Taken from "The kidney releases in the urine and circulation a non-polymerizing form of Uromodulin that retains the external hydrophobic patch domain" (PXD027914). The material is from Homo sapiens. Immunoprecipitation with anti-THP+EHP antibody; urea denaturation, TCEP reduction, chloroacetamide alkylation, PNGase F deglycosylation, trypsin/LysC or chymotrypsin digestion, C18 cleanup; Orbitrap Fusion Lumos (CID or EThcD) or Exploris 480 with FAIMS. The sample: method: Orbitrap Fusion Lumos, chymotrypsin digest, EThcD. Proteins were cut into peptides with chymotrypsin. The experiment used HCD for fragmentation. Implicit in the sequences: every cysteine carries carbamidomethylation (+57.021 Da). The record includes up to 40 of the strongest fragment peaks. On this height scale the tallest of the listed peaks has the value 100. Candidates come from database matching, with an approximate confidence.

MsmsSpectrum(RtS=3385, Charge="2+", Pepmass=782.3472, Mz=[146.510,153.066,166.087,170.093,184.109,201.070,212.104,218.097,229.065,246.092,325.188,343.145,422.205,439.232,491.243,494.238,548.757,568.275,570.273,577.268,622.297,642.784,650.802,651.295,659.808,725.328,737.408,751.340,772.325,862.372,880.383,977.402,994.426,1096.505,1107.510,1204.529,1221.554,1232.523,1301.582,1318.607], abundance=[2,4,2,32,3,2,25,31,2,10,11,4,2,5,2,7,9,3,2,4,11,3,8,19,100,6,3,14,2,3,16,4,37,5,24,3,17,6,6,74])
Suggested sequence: NMPNLNEEQRN(deam)GF
Assignment confidence: 0.95
Formula: C64H98N20O24S
Theoretical neutral mass: 1562.6784 Da
Error: +1.0 ppm
Intensity explained: 85%
Backbone bonds with an ion: 10 of 12
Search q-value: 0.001
Protein: Immunoglobulin G-binding protein A (spa, P38507)
Precursor neutral mass: 1562.680 Da
Stretches of unproven order: R10-G12
Peak assignments:
ion	m/z
y1	166.087
y4	494.238
y5	622.297
y6	751.340
y7	880.383
y8	994.426
y9	1107.510
y10	1221.554
y11	1318.607
y11 2+	659.808
y12 2+	725.328
b2	246.092
b3	343.145
b5	570.273
y7-H2O	862.372
y8-NH3	977.402
y10-NH3	1204.529
y11-NH3	1301.582
y11-H2O 2+	650.802
y11-NH3 2+	651.295
b2-NH3	229.065
a2	218.097
PN-CO internal	184.109
PN internal	212.104
PNL internal	325.188
PNLN internal	439.232
PNLNE internal	568.275